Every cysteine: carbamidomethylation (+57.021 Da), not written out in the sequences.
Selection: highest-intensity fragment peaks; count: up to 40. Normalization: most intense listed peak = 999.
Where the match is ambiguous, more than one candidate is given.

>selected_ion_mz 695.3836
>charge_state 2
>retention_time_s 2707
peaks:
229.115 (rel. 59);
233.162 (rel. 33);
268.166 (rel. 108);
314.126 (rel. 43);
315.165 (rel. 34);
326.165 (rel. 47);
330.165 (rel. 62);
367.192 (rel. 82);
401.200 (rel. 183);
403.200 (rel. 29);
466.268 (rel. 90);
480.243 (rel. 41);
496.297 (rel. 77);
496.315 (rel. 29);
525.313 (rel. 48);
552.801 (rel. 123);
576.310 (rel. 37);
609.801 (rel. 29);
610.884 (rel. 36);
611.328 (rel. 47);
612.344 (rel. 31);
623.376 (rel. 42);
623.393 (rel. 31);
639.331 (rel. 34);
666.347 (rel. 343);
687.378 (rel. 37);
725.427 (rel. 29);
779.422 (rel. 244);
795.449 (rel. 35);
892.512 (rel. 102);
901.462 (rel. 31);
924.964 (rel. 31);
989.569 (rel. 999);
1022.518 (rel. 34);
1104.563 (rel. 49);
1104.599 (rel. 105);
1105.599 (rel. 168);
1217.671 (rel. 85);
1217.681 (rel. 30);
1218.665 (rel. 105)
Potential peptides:
1) ATIDPILAEVYGK [secure]
Modified residues: none; Molecular formula: C64H104N14O20; Theoretical neutral mass: 1388.7551 Da; Precursor error: -1.8 ppm; Backbone bonds with an ion: 9 of 12; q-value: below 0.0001; Protein match: Cyclopropane fatty acid synthase-like protein (CCNA_02684, A0A0H3CCT6); Species: Caulobacter vibrioides; Observed mass: 1388.753 Da
Labelled peaks: [(367.192, "y3"), (466.268, "y4"), (666.347, "y6"), (779.422, "y7"), (892.512, "y8"), (989.569, "y9"), (1104.599, "y10"), (552.801, "y10^2+"), (1217.681, "y11"), (401.200, "b4"), (611.328, "b6"), (795.449, "b8"), (268.166, "b3-18"), (480.243, "b5-18"), (330.165, "internal-TID"), (623.376, "internal-PILAEV")]

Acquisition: The sample is from Caulobacter vibrioides NA1000. Sample conditions: strain: NA1000; medium: PYE. The digesting enzyme was trypsin. Data were collected on timsTOF Pro.